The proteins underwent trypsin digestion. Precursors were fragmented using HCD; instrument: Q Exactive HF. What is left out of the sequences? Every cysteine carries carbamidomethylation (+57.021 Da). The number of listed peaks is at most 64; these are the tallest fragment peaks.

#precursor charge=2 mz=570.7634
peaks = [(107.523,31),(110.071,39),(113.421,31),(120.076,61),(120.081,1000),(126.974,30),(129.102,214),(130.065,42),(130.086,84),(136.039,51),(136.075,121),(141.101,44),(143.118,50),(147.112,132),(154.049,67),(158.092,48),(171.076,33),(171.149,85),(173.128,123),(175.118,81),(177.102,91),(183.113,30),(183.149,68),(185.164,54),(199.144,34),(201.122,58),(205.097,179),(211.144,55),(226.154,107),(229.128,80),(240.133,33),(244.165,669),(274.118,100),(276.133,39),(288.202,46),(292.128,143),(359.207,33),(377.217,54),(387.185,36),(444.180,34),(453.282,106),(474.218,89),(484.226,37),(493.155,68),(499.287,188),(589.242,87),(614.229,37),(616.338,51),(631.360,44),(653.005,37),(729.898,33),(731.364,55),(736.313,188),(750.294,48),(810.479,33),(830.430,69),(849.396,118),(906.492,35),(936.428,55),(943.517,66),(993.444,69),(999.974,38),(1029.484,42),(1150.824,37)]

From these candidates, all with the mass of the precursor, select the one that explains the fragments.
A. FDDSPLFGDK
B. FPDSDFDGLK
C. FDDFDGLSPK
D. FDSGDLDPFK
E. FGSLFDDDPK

E (FGSLFDDDPK). Matched b and y ion counts: 2 for A, 2 for B, 4 for C, 3 for D and 10 for E.

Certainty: high
Marked peaks:
147.112,y1
244.165,y2
474.218,y4
589.242,y5
736.313,y6
849.396,y7
936.428,y8
993.444,y9
205.097,b2
292.128,b3
129.102,y1-H2O
130.086,y1-NH3
226.154,y2-H2O
274.118,b3-H2O
177.102,a2
173.128,internal SL-CO
183.113,internal SL-H2O
201.122,internal SL
493.155,internal FDDD
120.081,F immonium